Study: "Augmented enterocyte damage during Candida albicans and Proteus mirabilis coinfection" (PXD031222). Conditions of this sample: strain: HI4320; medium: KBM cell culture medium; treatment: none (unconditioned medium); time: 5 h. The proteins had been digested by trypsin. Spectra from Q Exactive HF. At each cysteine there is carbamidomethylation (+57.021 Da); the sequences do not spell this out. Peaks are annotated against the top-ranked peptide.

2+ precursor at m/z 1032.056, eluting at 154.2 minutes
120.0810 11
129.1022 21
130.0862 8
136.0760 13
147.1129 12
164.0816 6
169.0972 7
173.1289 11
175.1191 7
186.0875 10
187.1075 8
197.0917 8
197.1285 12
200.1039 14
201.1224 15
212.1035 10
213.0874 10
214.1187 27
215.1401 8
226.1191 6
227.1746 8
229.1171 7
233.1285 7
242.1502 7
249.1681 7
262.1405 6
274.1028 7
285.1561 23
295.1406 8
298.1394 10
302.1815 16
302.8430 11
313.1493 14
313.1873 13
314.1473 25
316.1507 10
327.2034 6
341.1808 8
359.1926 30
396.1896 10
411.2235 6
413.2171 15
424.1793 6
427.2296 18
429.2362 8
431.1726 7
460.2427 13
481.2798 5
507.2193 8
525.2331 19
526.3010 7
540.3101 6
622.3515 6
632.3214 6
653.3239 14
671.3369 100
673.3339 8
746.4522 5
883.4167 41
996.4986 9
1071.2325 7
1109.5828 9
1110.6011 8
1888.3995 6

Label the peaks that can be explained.
129.1022 y1-H2O | 130.0862 y1-NH3 | 147.1129 y1 | 173.1289 int SI-CO | 186.0875 int NA | 197.0917 b2-NH3 | 200.1039 int AQ | 201.1224 int SI | 212.1035 int PN | 213.0874 int PD | 214.1187 b2 | 227.1746 int LI | 229.1171 int ID | 242.1502 int QL | 262.1405 y2 | 285.1561 b3 | 295.1406 int PNT-H2O | 298.1394 int IDS-H2O | 313.1493 int PNT | 313.1873 int AQL | 314.1473 int NAQ | 316.1507 int IDS | 341.1808 y3-H2O | 359.1926 y3 | 396.1896 b4-NH3 | 413.2171 b4 | 427.2296 int NAQL | 429.2362 int LIDS | 460.2427 y4 | 525.2331 int PDPNT | 526.3010 b5 | 622.3515 b6-NH3 | 653.3239 y6-H2O | 671.3369 y6 | 883.4167 y8 | 996.4986 y9 | 1109.5828 y10

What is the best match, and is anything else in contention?
VNAQLIDSILLPDPNTPDK, 99%